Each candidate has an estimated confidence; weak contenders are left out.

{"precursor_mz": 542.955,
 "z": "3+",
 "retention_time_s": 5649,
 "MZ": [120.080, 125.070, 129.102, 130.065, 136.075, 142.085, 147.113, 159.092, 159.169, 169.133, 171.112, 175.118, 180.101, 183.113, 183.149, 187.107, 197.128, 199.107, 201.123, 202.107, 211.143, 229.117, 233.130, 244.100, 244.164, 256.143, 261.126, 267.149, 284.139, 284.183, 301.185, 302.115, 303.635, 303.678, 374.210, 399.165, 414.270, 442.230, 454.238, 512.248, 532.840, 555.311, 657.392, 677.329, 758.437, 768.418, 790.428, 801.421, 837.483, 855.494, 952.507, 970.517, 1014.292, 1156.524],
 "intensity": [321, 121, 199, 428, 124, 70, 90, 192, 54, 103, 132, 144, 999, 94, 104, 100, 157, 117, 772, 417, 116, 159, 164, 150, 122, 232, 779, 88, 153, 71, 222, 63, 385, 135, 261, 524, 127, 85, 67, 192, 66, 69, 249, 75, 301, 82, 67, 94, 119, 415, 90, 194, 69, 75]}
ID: IM(+15.99)LPWDPTGK(+58.01)IGPK 75%
Precursor neutral mass: 1625.843 Da
Explained peaks: y1-H2O (129.102), y1 (147.113), W immonium (159.092), b2-CH4SO (197.128), a2 (233.130), y2 (244.164), b2 (261.126), y3 (301.185), b3 (374.210), internal-PWD (399.165), y4 (414.270), internal-PTGK(+58.01) (442.230), internal-LPWD (512.248), internal-PTGK(+58.01)I (555.311), y6 (657.392), y7 (758.437), y8-H2O (837.483), y8 (855.494), y9-H2O (952.507), y9 (970.517)

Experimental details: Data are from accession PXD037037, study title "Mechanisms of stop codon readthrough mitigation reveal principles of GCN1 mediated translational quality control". The study's record names Caenorhabditis elegans and Homo sapiens. The proteins were cleaved with trypsin. Instrument and fragmentation method: Q Exactive HF, HCD.